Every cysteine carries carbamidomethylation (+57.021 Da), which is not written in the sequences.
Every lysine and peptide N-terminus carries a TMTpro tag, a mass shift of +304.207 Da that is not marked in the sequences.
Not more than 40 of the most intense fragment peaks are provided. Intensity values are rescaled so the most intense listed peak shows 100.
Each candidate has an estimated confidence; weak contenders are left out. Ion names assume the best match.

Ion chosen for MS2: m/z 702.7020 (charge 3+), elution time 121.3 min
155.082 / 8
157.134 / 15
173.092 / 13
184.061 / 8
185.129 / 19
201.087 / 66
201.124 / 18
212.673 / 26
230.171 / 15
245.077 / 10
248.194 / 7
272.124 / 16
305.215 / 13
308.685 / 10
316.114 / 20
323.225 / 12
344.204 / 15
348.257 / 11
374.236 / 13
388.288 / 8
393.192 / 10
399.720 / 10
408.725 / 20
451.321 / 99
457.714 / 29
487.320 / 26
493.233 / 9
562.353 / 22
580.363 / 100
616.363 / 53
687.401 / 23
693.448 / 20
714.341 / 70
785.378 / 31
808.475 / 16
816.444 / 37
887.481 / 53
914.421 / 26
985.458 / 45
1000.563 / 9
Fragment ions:
451.321 y1
580.363 y2
693.448 y3
808.475 y4
714.341 b3
785.378 b4
914.421 b5
985.458 b6
562.353 y2-H2O
487.320 b2-H3PO4
616.363 b3-H3PO4
687.401 b4-H3PO4
816.444 b5-H3PO4
887.481 b6-H3PO4
1000.563 b7-H3PO4
157.134 internal AL-CO
173.092 internal EA-CO
185.129 internal AL
201.087 internal EA
245.077 internal ED
272.124 internal AEA
316.114 internal AED
305.215 whole tag
Sequences that fit: {"S(+79.97)LEAEALAEDIEK": 0.99}
Calculated mass: 2105.0790 Da
Mass error: +2.4 ppm
Explained intensity: 78%
Bonds covered: 8 of 12
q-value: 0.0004
Observed mass: 2105.084 Da

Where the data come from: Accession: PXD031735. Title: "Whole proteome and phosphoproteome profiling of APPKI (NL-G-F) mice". Sample from Mus musculus. Sample conditions: material: brain. Protease used: trypsin. Spectra from Q Exactive HF, fragmentation method HCD.